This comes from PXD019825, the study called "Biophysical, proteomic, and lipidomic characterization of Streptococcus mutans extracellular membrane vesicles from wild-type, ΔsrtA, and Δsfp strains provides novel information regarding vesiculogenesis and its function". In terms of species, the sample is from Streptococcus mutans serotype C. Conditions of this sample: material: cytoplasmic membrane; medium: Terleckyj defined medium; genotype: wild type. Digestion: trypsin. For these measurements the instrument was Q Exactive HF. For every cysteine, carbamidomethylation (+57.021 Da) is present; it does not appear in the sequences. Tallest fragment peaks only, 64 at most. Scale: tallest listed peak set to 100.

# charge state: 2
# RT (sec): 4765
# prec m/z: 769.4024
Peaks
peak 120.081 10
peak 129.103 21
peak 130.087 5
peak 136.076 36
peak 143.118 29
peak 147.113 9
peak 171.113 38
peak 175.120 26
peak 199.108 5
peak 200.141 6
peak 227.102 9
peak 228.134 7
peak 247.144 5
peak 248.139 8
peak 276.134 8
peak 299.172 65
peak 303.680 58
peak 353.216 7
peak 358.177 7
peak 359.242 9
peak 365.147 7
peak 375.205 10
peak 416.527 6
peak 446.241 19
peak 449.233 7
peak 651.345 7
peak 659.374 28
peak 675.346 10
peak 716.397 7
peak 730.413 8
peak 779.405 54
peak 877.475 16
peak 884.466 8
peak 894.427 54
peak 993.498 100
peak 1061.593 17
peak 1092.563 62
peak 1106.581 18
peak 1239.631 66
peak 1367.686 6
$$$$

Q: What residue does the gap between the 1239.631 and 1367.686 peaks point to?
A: The residue matching the gap of 128.055 is glutamine (Q), residue mass 128.059.

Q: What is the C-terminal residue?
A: Arginine, written R.

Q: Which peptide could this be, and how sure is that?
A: AVQFVVDQYEALR
Reliability: firm

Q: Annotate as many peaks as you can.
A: immonium F = 120.08, immonium Y = 136.08, a2 = 143.12, b2 = 171.11, y1 = 175.12, int VQ-CO = 200.14, int VQ = 228.13, int FV = 247.14, int QF-CO = 248.14, int QF = 276.13, b3 = 299.17, y3 = 359.24, int VQF = 375.21, b4 = 446.24, y5 = 651.35, y11-H2O++ = 675.35, y6 = 779.41, y7 = 894.43, y8 = 993.50, y9 = 1092.56, y10 = 1239.63, y11 = 1367.69
Further peaks fit a co-eluting peptide: YSNIAIFAPISNTK, charge 2, m/z 769.91; its peaks: y1 = 147.11, b3 = 365.15, y4 = 449.23, y6 = 659.37, y7 = 730.41, y8 = 877.48, y10 = 1061.59